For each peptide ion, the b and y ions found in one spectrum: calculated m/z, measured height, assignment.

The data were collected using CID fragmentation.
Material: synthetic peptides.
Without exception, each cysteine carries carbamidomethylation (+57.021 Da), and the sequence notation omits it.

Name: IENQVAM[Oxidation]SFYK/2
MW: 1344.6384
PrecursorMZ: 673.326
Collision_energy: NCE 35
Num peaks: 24
243.13 19 b2
310.18 7 y2
346.16 1 y5²⁺
357.18 5 b3
381.68 1 y6²⁺
431.21 1 y7²⁺
457.24 6 y3
485.24 12 b4
495.24 1 y8²⁺
544.28 23 y4
552.26 43 y9²⁺
584.30 33 b5
616.78 10 y10²⁺
655.34 30 b6
691.31 19 y5
762.35 100 y6
802.38 8 b7
861.42 50 y7
889.41 2 b8
989.48 12 y8
1036.48 6 b9
1103.52 40 y9
1199.54 8 b10
1232.56 2 y10

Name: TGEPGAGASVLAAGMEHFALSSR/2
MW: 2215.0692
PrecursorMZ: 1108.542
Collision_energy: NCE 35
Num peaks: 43
349.18 2 y3
442.19 1 b5
462.27 2 y4
513.23 1 b6
533.30 6 y5
570.25 1 b7
641.29 3 b8
680.37 6 y6
695.35 1 y13²⁺
728.32 2 b9
768.86 1 b17²⁺
817.43 12 y7
823.92 1 y16²⁺
827.39 4 b10
852.43 6 y17²⁺
887.95 1 y18²⁺
940.47 7 b11
946.47 10 y8
964.99 100 y20²⁺
1011.51 7 b12
1029.51 5 y21²⁺
1058.02 1 y22²⁺
1077.51 7 y9
1082.55 8 b13
1134.54 29 y10
1139.57 1 b14
1205.57 30 y11
1270.61 1 b15
1276.61 27 y12
1389.69 27 y13
1399.65 3 b16
1488.76 6 y14
1536.71 5 b17
1575.79 12 y15
1646.83 3 y16
1683.78 5 b18
1703.85 6 y17
1754.82 3 b19
1774.89 1 y18
1831.91 1 y19
1867.90 4 b20
1928.96 1 y20
1954.93 1 b21

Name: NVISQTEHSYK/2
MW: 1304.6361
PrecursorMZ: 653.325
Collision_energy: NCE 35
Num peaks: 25
214.12 13 b2
310.18 6 y2
327.20 18 b3
332.16 1 y5²⁺
397.21 14 y3
414.23 3 b4
446.71 1 y7²⁺
455.22 1 b8²⁺
490.23 11 y8²⁺
498.74 1 b9²⁺
534.27 14 y4
542.29 2 b5
546.77 100 y9²⁺
580.27 2 b10²⁺
596.30 16 y10²⁺
663.31 9 y5
764.36 21 y6
772.38 3 b7
892.42 16 y7
909.44 12 b8
979.45 98 y8
996.47 7 b9
1092.53 65 y9
1159.54 7 b10
1191.60 1 y10

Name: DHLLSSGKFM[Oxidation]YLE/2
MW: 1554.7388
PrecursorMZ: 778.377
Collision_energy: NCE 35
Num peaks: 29
253.09 18 b2
261.14 3 y2
327.17 1 b6²⁺
366.18 38 b3
424.21 5 y3
452.22 1 y7²⁺
479.26 28 b4
493.26 1 b9²⁺
539.25 2 y9²⁺
566.29 16 b5
571.24 4 y4
648.31 35 b11²⁺
652.33 1 y11²⁺
653.33 8 b6
704.85 100 b12²⁺
710.35 6 b7
718.31 7 y5
720.86 9 y12²⁺
838.44 9 b8
846.41 3 y6
903.43 16 y7
985.51 6 b9
990.46 21 y8
1077.49 49 y9
1132.55 15 b10
1190.58 28 y10
1295.61 8 b11
1303.66 16 y11
1408.69 1 b12

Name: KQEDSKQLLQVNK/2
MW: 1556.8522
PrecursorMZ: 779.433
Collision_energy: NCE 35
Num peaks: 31
257.16 2 b2
261.16 11 y2
360.22 14 y3
386.20 4 b3
421.76 1 y7²⁺
488.28 18 y4
501.23 31 b4
529.32 3 y9²⁺
535.80 3 b9²⁺
586.84 3 y10²⁺
588.26 6 b5
599.82 3 b10²⁺
601.37 19 y5
649.36 8 b11²⁺
651.36 5 y11²⁺
706.38 51 b12²⁺
714.45 18 y6
715.39 100 y12²⁺
716.36 56 b6
842.51 8 y7
844.42 5 b7
957.50 10 b8
970.60 7 y8
1057.64 42 y9
1070.58 30 b9
1172.66 13 y10
1198.64 18 b10
1297.71 24 b11
1301.71 16 y11
1411.75 1 b12
1429.76 6 y12

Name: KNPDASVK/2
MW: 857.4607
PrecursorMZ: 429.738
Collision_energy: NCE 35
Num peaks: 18
147.11 27 y1
228.12 14 b4²⁺
243.15 35 b2
246.18 4 y2
260.14 8 y5²⁺
263.63 2 b5²⁺
308.67 100 y6²⁺
333.21 7 y3
340.20 7 b3
365.69 76 y7²⁺
404.25 8 y4
455.22 9 b4
519.28 5 y5
526.26 5 b5
613.29 6 b6
616.33 67 y6
712.36 48 b7
730.37 25 y7

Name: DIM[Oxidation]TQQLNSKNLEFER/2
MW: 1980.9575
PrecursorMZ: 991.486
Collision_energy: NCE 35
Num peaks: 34
304.16 5 y2
376.15 14 b3
451.23 13 y3
477.20 8 b4
580.27 59 y4
588.29 1 b10²⁺
605.26 6 b5
645.31 1 b11²⁺
689.36 4 y11²⁺
693.36 22 y5
701.85 2 b12²⁺
733.32 12 b6
753.39 12 y12²⁺
803.91 22 y13²⁺
807.40 50 y6
839.91 2 b14²⁺
846.40 10 b7
877.43 14 y14²⁺
933.97 47 y15²⁺
935.49 40 y7
960.45 100 b8
1022.53 27 y8
1047.48 6 b9
1136.57 42 y9
1175.57 5 b10
1249.65 41 y10
1289.62 5 b11
1377.71 25 y11
1402.70 2 b12
1505.77 4 y12
1531.74 9 b13
1606.82 8 y13
1678.81 2 b14
1807.85 2 b15

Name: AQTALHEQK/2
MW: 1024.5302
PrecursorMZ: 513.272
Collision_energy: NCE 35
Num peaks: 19
147.11 1 y1
200.10 20 b2
271.14 1 y4²⁺
275.17 13 y2
301.15 8 b3
372.19 4 b4
376.19 3 b7²⁺
404.21 23 y3
413.72 26 y7²⁺
440.22 6 b8²⁺
477.75 12 y8²⁺
485.27 100 b5
541.27 29 y4
622.33 17 b6
654.36 25 y5
725.39 38 y6
751.37 29 b7
826.44 96 y7
879.43 22 b8